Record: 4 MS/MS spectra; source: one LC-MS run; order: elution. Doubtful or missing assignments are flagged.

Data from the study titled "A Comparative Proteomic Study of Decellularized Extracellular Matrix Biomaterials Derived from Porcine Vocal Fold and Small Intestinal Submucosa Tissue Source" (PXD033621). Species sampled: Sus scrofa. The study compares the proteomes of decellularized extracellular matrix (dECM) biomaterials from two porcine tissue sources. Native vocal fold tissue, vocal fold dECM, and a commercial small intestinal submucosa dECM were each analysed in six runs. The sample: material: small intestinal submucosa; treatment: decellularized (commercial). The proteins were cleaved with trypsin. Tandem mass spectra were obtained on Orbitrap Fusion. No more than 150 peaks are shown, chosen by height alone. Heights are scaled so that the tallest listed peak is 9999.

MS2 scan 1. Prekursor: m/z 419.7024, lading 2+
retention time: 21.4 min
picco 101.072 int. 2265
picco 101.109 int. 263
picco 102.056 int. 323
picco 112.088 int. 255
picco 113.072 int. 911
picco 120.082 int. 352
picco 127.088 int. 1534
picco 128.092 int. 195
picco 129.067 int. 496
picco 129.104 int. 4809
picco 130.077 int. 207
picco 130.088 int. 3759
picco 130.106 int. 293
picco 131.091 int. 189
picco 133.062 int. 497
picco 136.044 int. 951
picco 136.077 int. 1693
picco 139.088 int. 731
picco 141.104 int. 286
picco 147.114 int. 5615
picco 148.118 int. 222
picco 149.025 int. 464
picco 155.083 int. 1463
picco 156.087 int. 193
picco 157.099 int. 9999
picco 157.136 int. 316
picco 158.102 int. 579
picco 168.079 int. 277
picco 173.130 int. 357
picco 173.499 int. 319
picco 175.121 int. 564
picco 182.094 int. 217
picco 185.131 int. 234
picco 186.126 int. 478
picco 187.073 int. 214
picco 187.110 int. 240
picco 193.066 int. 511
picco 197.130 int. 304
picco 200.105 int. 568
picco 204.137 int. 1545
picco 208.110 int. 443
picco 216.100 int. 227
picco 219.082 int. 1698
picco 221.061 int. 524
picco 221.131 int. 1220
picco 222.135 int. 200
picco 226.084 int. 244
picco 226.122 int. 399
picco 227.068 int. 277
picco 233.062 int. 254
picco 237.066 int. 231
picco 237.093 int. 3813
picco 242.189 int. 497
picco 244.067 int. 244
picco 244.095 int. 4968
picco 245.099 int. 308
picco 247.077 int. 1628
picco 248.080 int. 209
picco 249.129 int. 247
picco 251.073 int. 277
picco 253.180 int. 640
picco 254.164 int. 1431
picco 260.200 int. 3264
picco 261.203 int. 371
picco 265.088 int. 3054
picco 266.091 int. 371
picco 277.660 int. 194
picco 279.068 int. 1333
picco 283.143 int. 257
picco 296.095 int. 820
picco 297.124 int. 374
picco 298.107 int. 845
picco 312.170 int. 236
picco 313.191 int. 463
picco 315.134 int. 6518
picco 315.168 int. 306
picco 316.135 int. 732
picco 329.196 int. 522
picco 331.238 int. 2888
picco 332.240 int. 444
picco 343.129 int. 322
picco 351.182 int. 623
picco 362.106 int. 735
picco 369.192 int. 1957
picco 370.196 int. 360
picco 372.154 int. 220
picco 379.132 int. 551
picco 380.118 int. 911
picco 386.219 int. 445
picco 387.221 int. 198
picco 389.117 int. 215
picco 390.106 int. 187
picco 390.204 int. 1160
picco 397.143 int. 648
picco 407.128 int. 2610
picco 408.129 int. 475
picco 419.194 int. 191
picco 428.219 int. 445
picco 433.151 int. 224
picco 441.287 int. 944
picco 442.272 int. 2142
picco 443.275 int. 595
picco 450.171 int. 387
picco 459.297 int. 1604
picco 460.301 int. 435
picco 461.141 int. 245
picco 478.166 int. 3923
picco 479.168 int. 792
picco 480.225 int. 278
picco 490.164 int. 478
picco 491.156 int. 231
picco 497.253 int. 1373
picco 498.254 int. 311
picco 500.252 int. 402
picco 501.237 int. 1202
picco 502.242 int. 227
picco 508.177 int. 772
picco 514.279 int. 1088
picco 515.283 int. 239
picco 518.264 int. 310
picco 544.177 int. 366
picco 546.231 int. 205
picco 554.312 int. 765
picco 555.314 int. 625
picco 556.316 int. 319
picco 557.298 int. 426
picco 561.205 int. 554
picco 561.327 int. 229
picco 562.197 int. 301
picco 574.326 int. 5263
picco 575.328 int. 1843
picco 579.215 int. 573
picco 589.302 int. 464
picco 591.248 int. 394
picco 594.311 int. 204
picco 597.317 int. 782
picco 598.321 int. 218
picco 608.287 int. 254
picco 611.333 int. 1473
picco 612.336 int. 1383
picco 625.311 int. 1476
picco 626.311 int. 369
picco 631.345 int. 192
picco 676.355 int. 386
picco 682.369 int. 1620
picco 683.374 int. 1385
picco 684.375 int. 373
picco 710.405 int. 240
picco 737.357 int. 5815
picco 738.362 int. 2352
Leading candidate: TM(+31.99)DQALK
P(correct): 90%
Other candidates: none
Mods: dioxidation on M2; Elemental formula: C33H59N9O14S; Monoisotopic mass: 837.3902 Da; Precursor mass error: +0.0 ppm; Explained intensity: 51%; Order taken from the database: none
Fragment matches: 101.07 [Q immonium]; 101.11 [K immonium]; 129.10 [y1-H2O+]; 130.09 [y1-NH3+]; 130.11 [y1-H2O+ isotope]; 131.09 [y1-NH3+ isotope]; 147.11 [y1+]; 148.12 [y1+ isotope]; 237.09 [a2+]; 242.19 [y2-H2O+]; 247.08 [b2-H2O+]; 248.08 [b2-H2O+ isotope]; 260.20 [y2+]; 261.20 [y2+ isotope]; 265.09 [b2+]; 266.09 [b2+ isotope]; 313.19 [internal-QAL]; 315.13 [internal-DQA]; 316.14 [internal-DQA isotope]; 331.24 [y3+]; 332.24 [y3+ isotope]; 362.11 [b3-H2O+]; 380.12 [b3+]; 407.13 [internal-M(+31.99)DQ]; 408.13 [internal-M(+31.99)DQ isotope]; 428.22 [internal-DQAL]; 441.29 [y4-H2O+]; 442.27 [y4-NH3+]; 443.28 [y4-NH3+ isotope]; 459.30 [y4+]; 460.30 [y4+ isotope]; 478.17 [internal-M(+31.99)DQA]; 479.17 [internal-M(+31.99)DQA isotope]; 490.16 [b4-H2O+]; 508.18 [b4+]; 557.30 [y5-NH3+]; 561.21 [b5-H2O+]; 574.33 [y5+]; 575.33 [y5+ isotope]; 579.22 [b5+]; 737.36 [y6+]; 738.36 [y6+ isotope]

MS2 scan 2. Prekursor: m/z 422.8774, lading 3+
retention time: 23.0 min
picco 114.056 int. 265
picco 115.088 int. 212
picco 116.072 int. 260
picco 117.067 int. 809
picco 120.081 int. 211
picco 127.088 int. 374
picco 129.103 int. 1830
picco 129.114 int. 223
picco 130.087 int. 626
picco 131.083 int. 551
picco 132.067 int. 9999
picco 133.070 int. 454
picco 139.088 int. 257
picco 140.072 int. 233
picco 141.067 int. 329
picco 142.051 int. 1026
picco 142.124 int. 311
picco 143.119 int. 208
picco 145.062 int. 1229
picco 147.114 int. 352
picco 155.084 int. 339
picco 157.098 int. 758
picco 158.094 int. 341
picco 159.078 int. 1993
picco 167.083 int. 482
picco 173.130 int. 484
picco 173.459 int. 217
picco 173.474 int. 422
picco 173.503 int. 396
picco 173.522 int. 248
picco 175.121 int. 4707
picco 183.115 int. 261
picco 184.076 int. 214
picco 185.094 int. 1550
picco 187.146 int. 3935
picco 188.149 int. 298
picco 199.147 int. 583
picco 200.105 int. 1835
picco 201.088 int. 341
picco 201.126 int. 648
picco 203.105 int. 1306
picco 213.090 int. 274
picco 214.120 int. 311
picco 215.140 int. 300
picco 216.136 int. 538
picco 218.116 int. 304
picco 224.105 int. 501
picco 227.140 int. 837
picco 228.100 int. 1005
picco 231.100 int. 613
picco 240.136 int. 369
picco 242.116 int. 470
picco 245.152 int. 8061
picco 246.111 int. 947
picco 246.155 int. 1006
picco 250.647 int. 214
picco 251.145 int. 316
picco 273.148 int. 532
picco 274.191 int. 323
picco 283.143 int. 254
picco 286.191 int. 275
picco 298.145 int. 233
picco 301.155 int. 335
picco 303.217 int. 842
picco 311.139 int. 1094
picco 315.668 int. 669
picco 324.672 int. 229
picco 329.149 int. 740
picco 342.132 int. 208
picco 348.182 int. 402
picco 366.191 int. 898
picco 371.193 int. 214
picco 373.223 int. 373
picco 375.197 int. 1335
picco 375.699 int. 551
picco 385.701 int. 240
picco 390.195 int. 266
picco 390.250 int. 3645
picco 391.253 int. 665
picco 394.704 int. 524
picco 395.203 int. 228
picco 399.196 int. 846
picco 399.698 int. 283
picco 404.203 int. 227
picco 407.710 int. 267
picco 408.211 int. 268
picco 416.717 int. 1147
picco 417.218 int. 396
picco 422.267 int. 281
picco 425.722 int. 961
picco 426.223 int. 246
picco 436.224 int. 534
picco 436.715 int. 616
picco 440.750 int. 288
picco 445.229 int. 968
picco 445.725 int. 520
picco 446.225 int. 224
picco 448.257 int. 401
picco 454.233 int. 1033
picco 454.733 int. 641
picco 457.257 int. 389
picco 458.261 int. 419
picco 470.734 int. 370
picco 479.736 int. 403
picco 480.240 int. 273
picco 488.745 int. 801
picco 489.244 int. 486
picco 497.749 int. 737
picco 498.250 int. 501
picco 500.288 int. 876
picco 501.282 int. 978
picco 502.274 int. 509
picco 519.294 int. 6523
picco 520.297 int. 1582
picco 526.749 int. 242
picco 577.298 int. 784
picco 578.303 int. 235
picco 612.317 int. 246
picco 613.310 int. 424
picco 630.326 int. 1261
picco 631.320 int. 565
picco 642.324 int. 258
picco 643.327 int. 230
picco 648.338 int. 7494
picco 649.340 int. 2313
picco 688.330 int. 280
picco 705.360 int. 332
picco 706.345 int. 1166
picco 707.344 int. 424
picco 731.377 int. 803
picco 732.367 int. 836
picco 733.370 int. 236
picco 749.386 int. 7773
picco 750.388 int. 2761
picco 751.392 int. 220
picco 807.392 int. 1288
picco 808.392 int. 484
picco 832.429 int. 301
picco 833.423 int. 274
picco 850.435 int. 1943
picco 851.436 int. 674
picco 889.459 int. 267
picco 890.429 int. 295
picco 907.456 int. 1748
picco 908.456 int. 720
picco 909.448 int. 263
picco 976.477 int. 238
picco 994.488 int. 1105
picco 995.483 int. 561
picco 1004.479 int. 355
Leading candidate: unknown

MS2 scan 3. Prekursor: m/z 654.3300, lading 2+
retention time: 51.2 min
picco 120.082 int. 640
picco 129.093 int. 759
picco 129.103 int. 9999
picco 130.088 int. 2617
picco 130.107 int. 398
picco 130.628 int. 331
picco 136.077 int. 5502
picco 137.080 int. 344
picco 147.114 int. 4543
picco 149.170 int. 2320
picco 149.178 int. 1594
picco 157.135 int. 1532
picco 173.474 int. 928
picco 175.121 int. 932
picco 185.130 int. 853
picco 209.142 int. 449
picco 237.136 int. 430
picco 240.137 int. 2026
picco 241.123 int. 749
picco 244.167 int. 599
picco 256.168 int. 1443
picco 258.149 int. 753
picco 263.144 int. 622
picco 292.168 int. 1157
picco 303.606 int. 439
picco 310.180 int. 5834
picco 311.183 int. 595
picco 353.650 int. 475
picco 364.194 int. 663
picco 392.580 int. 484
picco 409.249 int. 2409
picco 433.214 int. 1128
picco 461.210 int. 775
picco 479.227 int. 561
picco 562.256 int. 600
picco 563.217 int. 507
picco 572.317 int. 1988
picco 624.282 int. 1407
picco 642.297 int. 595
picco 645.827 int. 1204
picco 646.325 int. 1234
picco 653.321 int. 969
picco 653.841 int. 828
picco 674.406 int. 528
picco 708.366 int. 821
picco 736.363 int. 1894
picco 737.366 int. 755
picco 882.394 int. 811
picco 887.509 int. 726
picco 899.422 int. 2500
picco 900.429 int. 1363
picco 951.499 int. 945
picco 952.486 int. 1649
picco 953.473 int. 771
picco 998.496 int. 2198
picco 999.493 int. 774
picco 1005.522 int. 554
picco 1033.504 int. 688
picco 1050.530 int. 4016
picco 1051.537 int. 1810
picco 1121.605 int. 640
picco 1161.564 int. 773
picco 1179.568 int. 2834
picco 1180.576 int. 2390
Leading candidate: KES(+27.99)YSIYVYK
P(correct): 45%
Other candidates: KESYS(+27.99)IYVYK [45%]
Fragment matches (first sequence): 129.10 [y1-H2O+]; 130.09 [y1-NH3+]; 130.11 [y1-H2O+ isotope]; 136.08 [Y immonium]; 137.08 [Y immonium isotope]; 147.11 [y1+]; 240.14 [b2-H2O+]; 241.12 [b2-NH3+]; 258.15 [b2+]; 263.14 [internal-YV]; 292.17 [y2-H2O+]; 310.18 [y2+]; 311.18 [y2+ isotope]; 364.19 [internal-YSI]; 409.25 [y3+]; 572.32 [y4+]; 645.83 [parent-NH3++]; 646.33 [parent-NH3++ isotope]; 708.37 [a6+]; 736.36 [b6+]; 737.37 [b6+ isotope]; 882.39 [b7-NH3+]; 899.42 [b7+]; 900.43 [b7+ isotope]; 998.50 [b8+]; 999.49 [b8+ isotope]; 1033.50 [y8-NH3+]; 1050.53 [y8+]; 1051.54 [y8+ isotope]; 1161.56 [b9+]; 1179.57 [y9+]; 1180.58 [y9+ isotope]

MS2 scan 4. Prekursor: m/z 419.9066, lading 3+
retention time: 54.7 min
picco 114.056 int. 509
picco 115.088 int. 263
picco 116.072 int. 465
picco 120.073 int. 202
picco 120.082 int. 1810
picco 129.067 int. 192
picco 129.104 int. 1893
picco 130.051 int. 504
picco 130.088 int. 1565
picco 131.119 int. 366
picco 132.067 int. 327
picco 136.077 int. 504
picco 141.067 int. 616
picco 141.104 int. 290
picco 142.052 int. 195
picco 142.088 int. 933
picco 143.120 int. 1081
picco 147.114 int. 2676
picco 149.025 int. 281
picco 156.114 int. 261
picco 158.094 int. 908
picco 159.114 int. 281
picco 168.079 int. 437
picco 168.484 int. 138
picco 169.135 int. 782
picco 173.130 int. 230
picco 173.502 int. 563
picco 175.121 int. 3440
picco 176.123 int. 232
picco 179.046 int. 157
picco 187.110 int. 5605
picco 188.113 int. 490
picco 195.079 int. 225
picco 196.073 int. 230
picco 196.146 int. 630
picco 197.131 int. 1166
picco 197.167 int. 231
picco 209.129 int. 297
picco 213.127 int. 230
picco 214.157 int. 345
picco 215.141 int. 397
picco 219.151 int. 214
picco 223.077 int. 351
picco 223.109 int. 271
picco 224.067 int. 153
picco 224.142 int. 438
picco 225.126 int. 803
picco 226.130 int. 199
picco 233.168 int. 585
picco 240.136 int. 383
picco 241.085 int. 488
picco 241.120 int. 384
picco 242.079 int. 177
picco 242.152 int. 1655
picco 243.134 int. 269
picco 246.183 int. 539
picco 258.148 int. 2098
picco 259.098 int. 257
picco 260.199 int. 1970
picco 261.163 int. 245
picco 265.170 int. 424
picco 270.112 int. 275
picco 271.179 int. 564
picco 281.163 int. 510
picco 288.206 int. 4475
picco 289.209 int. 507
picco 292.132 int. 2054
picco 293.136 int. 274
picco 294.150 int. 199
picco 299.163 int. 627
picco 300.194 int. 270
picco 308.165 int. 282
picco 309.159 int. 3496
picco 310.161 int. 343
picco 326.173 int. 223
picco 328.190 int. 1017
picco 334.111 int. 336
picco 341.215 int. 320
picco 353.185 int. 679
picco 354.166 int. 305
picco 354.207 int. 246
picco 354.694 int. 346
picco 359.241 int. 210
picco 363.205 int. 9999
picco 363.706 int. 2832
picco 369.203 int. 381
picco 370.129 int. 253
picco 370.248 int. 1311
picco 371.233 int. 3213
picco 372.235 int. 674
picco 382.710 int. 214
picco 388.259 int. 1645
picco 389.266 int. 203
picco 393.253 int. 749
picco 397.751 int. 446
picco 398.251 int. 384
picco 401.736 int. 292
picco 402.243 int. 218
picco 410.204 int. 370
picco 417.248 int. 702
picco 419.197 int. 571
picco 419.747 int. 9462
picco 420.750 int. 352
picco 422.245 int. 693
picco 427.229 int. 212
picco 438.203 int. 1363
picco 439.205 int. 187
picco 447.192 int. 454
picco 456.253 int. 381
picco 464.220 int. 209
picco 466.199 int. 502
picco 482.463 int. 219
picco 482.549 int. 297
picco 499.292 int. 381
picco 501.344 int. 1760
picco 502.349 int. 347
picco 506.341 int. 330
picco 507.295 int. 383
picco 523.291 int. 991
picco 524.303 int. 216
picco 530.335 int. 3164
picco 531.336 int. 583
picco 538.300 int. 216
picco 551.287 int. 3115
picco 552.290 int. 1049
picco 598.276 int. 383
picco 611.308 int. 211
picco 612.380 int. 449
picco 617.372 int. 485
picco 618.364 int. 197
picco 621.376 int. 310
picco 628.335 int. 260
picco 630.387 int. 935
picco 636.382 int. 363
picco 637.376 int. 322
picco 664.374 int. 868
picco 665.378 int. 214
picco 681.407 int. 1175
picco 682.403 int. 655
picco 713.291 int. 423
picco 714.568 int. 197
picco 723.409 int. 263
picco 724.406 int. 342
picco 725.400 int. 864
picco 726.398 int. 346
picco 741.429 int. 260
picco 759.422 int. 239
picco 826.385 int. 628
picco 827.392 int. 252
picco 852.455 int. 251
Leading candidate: AK(+58.01)LQEEIQLK
P(correct): 70%
Other candidates: none
Fragment matches: 129.10 [y1-H2O+]; 130.09 [y1-NH3+]; 147.11 [y1+]; 240.14 [b2-H2O+]; 241.12 [b2-NH3+]; 258.15 [b2+]; 260.20 [y2+]; 354.21 [b3-NH3+]; 370.25 [y3-H2O+]; 371.23 [b3+]; 372.24 [b3+ isotope]; 388.26 [y3+]; 389.27 [y3+ isotope]; 499.29 [b4+]; 501.34 [y4+]; 502.35 [y4+ isotope]; 611.31 [b5-NH3+]; 612.38 [y5-H2O+]; 628.34 [b5+]; 630.39 [y5+]; 741.43 [y6-H2O+]; 852.46 [b7-H2O+]